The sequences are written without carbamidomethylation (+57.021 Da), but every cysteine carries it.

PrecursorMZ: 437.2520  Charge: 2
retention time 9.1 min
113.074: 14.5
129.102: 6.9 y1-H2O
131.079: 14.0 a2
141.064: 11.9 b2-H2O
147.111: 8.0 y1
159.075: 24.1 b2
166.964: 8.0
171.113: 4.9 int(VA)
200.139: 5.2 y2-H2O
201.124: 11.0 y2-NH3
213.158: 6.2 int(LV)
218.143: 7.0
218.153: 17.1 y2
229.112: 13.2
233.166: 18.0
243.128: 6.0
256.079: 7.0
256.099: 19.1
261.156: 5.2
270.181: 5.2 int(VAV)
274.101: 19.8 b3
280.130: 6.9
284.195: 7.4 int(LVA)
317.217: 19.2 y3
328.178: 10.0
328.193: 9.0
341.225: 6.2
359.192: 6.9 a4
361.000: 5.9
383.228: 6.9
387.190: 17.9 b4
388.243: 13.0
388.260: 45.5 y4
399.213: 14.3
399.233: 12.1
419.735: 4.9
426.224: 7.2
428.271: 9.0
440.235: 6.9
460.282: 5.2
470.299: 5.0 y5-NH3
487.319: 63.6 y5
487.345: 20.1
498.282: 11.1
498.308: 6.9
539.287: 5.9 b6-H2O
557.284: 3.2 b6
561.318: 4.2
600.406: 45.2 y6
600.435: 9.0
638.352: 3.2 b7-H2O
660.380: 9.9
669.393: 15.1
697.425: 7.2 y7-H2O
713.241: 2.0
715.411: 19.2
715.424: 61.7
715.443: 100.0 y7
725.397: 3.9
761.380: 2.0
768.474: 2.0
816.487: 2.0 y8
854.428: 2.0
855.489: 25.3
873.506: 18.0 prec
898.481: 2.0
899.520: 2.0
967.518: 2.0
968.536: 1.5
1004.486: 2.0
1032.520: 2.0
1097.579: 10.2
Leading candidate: GTDLVAVAK
Certainty: 90%
Could also be: nothing close
PTMs: none; Precursor error: -8.3 ppm; Measured neutral mass: 872.489 Da; Stretches of unproven order: none

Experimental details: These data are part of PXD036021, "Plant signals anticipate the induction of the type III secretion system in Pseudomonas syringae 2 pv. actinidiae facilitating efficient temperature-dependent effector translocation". Species: Pseudomonas syringae. Conditions of this sample: material: culture supernatant (secretome); medium: hrp-inducing minimal medium (HIM). Digest: trypsin. MS used: TripleTOF 5600.